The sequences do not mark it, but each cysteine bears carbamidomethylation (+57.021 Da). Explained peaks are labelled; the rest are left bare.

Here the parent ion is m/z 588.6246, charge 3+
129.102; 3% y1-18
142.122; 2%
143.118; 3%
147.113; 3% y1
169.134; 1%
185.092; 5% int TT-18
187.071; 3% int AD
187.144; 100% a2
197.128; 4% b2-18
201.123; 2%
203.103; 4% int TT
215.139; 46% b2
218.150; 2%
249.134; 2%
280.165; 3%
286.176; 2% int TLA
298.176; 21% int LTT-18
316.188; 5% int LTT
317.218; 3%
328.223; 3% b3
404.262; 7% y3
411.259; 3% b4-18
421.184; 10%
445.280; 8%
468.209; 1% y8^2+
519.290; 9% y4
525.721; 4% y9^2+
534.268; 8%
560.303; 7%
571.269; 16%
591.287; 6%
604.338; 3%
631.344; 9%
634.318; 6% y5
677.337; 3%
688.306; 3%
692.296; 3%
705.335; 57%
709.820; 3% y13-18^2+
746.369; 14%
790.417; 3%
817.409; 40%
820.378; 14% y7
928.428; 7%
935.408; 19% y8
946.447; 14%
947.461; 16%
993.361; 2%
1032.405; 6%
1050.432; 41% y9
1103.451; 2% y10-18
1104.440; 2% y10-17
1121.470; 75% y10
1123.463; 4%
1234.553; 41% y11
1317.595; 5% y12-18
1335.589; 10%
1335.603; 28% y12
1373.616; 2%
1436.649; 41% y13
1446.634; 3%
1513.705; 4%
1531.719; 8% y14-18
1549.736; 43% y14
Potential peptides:
- TLLTTLADDN[+0.9840]ADDRTK - 95%
Elemental formula: C72H122N20O31; Monoisotopic mass: 1762.8585 Da; Intensity explained: 66%; Cleavages seen: 12 of 15; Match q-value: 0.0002; Measured neutral mass: 1762.852 Da; Residues whose order the peaks leave open: T1-L2, N10-A11, R14-T15

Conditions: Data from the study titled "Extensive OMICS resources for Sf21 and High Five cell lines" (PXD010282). Organisms in this study: Spodoptera frugiperda and Trichoplusia ni. Recorded for this sample: strain: High Five; material: cells; extract: tryptic peptides, high pH reversed-phase prefractionated; method: MaxQuant Andromeda peak list, HCD FTMS. Proteins were cut into peptides with trypsin. The software merged each recognised isotope cluster into one peak at charge 1.